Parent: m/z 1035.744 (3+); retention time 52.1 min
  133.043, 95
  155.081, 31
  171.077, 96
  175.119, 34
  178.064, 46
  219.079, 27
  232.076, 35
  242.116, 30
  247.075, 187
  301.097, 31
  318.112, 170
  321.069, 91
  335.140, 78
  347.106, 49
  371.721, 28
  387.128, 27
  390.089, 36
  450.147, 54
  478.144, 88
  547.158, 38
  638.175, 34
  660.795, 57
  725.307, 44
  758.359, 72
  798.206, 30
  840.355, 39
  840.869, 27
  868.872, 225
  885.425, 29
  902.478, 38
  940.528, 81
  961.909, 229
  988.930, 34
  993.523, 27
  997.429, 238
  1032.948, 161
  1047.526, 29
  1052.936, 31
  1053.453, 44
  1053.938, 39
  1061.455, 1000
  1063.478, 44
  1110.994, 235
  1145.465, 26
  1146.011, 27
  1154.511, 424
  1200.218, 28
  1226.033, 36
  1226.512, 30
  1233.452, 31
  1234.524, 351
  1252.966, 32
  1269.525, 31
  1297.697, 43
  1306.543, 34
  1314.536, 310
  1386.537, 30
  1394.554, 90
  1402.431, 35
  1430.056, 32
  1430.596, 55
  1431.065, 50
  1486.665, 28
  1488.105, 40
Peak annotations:
y18(2+): 1061.455
y20(2+): 1154.511
y21(2+): 1234.524
y22(2+): 1314.536
y16(2+): 997.429
y19(2+): 1110.994
y15(2+): 961.909
y14(2+): 868.872
b2: 247.075
b3: 318.112
y17(2+): 1032.948
imm(C(cam)): 133.043
int(C(+57.02)C(+57.02)): 321.069
y23(2+): 1394.554
b4: 478.144
y10(2+): 660.795
a4: 450.147
y13(2+): 840.355
int(AC(+57.02)): 232.076
b5: 638.175
y1: 175.119
b6: 798.206
y6(2+): 371.721
a2: 219.079
Rank 1: MDAC(+57.02)C(+57.02)C(+57.02)SVGAAWGTEEC(+57.02)EEC(+57.02)PLRNSR
Posterior probability: 0.99
Modifications: carbamidomethylation on C4, carbamidomethylation on C5, carbamidomethylation on C6, carbamidomethylation on C17 and carbamidomethylation on C20
Backbone bonds with an ion: 15 of 25
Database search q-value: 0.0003
Neutral mass: 3104.210 Da
Order not shown by the fragments: M1-D2, T14-E16, C17-C20, P21-S25

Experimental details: The sample was sourced from Mus musculus. The sample: material: extracellular matrix deposited by neonatal dermal fibroblasts; genotype: wild type; extract: decellularized matrix, urea solubilized, deglycosylated, Lys-C/trypsin digest. Digestion protease: trypsin. These spectra were measured on LTQ Orbitrap Velos.